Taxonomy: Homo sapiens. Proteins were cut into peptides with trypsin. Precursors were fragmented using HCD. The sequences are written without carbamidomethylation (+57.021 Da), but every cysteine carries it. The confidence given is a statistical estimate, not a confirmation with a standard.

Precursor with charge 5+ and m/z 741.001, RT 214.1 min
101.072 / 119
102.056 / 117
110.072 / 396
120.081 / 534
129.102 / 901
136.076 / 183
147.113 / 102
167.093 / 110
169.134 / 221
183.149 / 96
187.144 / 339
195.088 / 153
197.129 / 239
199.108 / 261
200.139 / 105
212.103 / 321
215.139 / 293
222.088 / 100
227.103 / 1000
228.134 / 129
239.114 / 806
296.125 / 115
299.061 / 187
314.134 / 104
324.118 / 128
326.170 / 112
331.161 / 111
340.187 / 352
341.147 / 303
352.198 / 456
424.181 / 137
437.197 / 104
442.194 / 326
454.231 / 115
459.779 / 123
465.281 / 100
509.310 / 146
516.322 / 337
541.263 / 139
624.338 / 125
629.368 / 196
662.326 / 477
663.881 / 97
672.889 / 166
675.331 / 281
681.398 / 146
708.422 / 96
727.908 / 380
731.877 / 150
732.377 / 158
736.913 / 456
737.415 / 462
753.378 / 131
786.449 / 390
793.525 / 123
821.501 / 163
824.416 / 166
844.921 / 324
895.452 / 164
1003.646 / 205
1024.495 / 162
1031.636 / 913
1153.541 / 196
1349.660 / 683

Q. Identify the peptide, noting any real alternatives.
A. THLLSRLPIPESQVITINPELPVEEAAEDYAKK
ID confidence: very high, 99%

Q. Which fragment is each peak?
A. 147.113 y1, 509.310 y4, 624.338 y5, 753.378 y6, 824.416 y7, 895.452 y8, 1024.495 y9, 1153.541 y10, 1349.660 y12, 675.331 y12^2+, 731.877 y13^2+, 844.921 y15^2+, 239.114 b2, 352.198 b3, 465.281 b4, 708.422 b6, 821.501 b7, 459.779 b8^2+, 1031.636 b9, 516.322 b9^2+, 629.368 b11^2+, 672.889 b12^2+, 736.913 b13^2+, 786.449 b14^2+, 129.102 y1-H2O, 663.881 b12-H2O^2+, 727.908 b13-H2O^2+, 1003.646 a9, 169.134 PV-CO internal, 187.144 IT-CO internal, 197.129 PV internal, 199.108 PE-CO internal, 200.139 AK internal, 212.103 NP internal, 215.139 IT internal, 227.103 PE internal, 228.134 QV internal, 296.125 PES-H2O internal, 314.134 PES internal, 326.170 PVE internal, 340.187 IPE internal, 341.147 NPE internal, 442.194 PESQ internal, 454.231 INPE internal, 541.263 PESQV internal, 101.072 imm. Q, 102.056 imm. E, 110.072 imm. H, 136.076 imm. Y, 732.377 y13^2+ 13C, 737.415 b13^2+ 13C

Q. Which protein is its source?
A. 6-phosphogluconolactonase (PGLS, O95336), residues 97 to 129.

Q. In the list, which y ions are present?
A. y1, y4, y5, y6, y7, y8, y9, y10, y12, y13 and y15.

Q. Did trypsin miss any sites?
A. Cleavage did not occur after R6 and K32; the total is 2.